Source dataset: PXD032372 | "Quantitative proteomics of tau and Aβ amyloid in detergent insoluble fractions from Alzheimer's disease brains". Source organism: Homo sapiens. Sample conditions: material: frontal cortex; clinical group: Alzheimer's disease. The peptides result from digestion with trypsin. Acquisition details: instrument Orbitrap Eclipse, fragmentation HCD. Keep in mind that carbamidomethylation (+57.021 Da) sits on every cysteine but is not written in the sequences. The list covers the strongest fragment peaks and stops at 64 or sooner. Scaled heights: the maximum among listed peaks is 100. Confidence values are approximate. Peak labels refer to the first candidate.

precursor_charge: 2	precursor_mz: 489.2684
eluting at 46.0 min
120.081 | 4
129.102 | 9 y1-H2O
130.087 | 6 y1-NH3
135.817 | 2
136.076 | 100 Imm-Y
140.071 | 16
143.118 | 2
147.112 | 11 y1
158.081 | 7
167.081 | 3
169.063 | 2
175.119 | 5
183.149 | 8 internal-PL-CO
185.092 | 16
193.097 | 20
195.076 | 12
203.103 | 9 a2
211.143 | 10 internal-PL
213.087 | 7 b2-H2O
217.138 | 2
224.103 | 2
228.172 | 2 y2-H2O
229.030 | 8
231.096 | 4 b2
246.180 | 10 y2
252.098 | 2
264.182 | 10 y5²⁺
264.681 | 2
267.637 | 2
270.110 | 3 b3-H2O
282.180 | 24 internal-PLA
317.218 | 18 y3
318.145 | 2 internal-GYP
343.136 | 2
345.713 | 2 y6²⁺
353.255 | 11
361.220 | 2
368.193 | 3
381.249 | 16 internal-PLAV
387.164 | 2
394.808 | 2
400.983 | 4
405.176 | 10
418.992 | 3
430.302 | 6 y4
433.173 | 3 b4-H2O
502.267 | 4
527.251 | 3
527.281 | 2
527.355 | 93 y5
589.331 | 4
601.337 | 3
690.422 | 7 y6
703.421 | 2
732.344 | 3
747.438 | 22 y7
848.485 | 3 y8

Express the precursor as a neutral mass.
Using (m/z − 1.00728) × 2, the mass is 976.522 Da.

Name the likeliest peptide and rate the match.
ETGYPLAVK, confident

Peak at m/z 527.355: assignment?
At m/z 527.355: y5, corresponding to the last 5 residues (PLAVK), charge 1+.

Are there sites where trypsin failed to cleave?
No, none.

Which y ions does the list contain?
y1, y2, y3, y4, y5, y6, y7 and y8.

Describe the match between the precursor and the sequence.
Expected m/z 489.2687; deviation -0.7 ppm.